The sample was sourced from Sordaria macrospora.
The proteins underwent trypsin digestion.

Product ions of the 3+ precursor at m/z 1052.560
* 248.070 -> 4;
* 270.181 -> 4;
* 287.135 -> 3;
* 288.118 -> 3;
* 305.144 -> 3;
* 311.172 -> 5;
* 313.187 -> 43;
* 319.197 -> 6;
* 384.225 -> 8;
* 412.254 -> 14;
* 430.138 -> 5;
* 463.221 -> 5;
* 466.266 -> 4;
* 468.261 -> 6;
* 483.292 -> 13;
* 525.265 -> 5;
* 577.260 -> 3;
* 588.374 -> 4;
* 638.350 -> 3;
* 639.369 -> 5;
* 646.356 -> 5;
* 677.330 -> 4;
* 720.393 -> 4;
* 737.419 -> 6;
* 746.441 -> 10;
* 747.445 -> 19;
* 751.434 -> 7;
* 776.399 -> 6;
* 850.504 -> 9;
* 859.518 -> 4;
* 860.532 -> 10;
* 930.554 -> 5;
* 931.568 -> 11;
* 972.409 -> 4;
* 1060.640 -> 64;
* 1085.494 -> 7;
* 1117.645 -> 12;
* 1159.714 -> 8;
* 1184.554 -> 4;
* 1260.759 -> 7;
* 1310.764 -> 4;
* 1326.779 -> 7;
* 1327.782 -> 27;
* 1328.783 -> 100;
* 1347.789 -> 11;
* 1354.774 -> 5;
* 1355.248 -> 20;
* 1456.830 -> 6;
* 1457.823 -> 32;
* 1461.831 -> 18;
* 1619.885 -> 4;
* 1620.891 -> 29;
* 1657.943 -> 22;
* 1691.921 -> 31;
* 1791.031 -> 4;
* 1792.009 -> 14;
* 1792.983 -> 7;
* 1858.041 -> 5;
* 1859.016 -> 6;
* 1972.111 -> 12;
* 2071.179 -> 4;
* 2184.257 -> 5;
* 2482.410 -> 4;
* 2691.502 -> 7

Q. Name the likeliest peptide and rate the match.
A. AESC(+57.02)PEANILVISNPVNSTVPIVSEIFKK (99%)

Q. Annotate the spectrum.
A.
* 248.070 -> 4 n/a;
* 270.181 -> 4 n/a;
* 287.135 -> 3 n/a;
* 288.118 -> 3 b_3;
* 305.144 -> 3 n/a;
* 311.172 -> 5 int NPV;
* 313.187 -> 43 n/a;
* 319.197 -> 6 n/a;
* 384.225 -> 8 n/a;
* 412.254 -> 14 int ANIL;
* 430.138 -> 5 b_4-H2O;
* 463.221 -> 5 n/a;
* 466.266 -> 4 n/a;
* 468.261 -> 6 n/a;
* 483.292 -> 13 n/a;
* 525.265 -> 5 int PEANI;
* 577.260 -> 3 n/a;
* 588.374 -> 4 n/a;
* 638.350 -> 3 int PEANIL;
* 639.369 -> 5 int PIVSEI;
* 646.356 -> 5 n/a;
* 677.330 -> 4 n/a;
* 720.393 -> 4 n/a;
* 737.419 -> 6 n/a;
* 746.441 -> 10 n/a;
* 747.445 -> 19 n/a;
* 751.434 -> 7 y_6;
* 776.399 -> 6 n/a;
* 850.504 -> 9 y_7;
* 859.518 -> 4 n/a;
* 860.532 -> 10 n/a;
* 930.554 -> 5 n/a;
* 931.568 -> 11 n/a;
* 972.409 -> 4 b_9;
* 1060.640 -> 64 y_9;
* 1085.494 -> 7 b_10;
* 1117.645 -> 12 n/a;
* 1159.714 -> 8 y_10;
* 1184.554 -> 4 b_11;
* 1260.759 -> 7 y_11;
* 1310.764 -> 4 n/a;
* 1326.779 -> 7 n/a;
* 1327.782 -> 27 n/a;
* 1328.783 -> 100 n/a;
* 1347.789 -> 11 y_12;
* 1354.774 -> 5 y_25++;
* 1355.248 -> 20 n/a;
* 1456.830 -> 6 n/a;
* 1457.823 -> 32 n/a;
* 1461.831 -> 18 y_13;
* 1619.885 -> 4 n/a;
* 1620.891 -> 29 n/a;
* 1657.943 -> 22 y_15;
* 1691.921 -> 31 n/a;
* 1791.031 -> 4 n/a;
* 1792.009 -> 14 n/a;
* 1792.983 -> 7 n/a;
* 1858.041 -> 5 n/a;
* 1859.016 -> 6 y_17;
* 1972.111 -> 12 y_18;
* 2071.179 -> 4 y_19;
* 2184.257 -> 5 y_20;
* 2482.410 -> 4 y_23;
* 2691.502 -> 7 y_25-NH3

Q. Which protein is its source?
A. Malate dehydrogenase (SMACR_08400, A0A8S8ZBS2), residues 124 to 152.